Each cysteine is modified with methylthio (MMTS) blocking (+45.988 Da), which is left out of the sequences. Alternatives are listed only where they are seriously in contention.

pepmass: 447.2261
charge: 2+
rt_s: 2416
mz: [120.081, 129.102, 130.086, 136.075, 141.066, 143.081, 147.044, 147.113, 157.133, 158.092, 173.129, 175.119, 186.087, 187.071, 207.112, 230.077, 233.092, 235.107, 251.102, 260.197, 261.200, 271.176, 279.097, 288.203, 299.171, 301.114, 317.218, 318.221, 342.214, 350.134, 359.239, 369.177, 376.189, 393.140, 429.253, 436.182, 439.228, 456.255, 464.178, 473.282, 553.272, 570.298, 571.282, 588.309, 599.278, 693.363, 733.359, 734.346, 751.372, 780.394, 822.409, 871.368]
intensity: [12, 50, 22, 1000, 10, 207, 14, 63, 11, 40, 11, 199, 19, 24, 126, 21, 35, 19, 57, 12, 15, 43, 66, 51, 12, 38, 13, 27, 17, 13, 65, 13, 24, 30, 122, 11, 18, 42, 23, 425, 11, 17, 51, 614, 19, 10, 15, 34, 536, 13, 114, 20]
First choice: AAYDNALR
Confidence: 99%
Elemental formula: C38H60N12O13 | Theoretical neutral mass: 892.4403 Da | Mass error: -2.9 ppm | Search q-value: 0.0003 | From protein: SART-1 family protein DOT2 (AXG93_4776s1070, A0A176VUA6) | Position in protein: 579-586 | Protein's organism: Marchantia polymorpha | Order not shown by the fragments: none
Assignments: {"175.119": "y1", "288.203": "y2", "359.239": "y3", "473.282": "y4", "588.309": "y5", "751.372": "y6", "376.189": "y6^2", "822.409": "y7", "143.081": "b2", "158.092": "y1-NH3", "271.176": "y2-NH3", "342.214": "y3-NH3", "456.255": "y4-NH3", "570.298": "y5-H2O", "571.282": "y5-NH3", "733.359": "y6-H2O", "734.346": "y6-NH3", "186.087": "int NA", "207.112": "int AY-CO", "230.077": "int DN", "235.107": "int AY", "251.102": "int YD-CO", "279.097": "int YD", "299.171": "int NAL", "301.114": "int DNA", "350.134": "int AYD", "393.140": "int YDN", "464.178": "int AYDN", "136.075": "Y immonium"}

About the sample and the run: Material from Marchantia polymorpha was analysed. Protein cleavage by trypsin. Acquisition: HCD on Orbitrap Exploris 480.